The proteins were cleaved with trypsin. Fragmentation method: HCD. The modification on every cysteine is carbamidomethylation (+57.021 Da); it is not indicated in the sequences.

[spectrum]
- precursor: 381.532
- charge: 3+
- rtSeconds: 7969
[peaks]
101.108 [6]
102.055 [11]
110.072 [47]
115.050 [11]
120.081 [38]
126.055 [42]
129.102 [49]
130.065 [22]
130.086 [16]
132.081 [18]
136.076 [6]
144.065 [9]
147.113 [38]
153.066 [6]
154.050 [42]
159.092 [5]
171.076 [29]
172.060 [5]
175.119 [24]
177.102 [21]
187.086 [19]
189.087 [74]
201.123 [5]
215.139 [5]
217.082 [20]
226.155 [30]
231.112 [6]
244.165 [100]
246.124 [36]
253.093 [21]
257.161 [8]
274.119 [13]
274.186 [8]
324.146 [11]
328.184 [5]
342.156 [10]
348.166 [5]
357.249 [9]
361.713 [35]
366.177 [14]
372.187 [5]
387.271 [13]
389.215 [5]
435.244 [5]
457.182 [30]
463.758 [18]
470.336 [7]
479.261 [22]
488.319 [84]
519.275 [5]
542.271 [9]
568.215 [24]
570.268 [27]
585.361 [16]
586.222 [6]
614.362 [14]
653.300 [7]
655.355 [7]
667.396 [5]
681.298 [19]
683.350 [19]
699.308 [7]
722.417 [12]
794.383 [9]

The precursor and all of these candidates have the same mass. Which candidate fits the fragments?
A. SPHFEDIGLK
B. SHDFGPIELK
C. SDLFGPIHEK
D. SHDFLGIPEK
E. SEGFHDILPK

Candidate E: SEGFHDILPK. For the b and y ions, the match counts are 1 for A, 1 for B, 1 for C, 1 for D and 10 for E.

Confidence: 99%
Fragment assignments: 244.17 is y2, 189.09 is a2, 129.10 is y1-18, 110.07 is Imm-H, 120.08 is Imm-F, 147.11 is y1, 361.71 is y6^2, 457.18 is GFHD internal, 226.16 is y2-18, 479.26 is HDIL internal, 217.08 is b2, 463.76 is y8^2, 130.09 is y1-17, 585.36 is y5, 366.18 is HDI internal, 722.42 is y6, 102.06 is Imm-E, 342.16 is GFH internal, 357.25 is y3, 470.34 is y4, 101.11 is Imm-K, 435.24 is y7^2, 519.28 is y9-18^2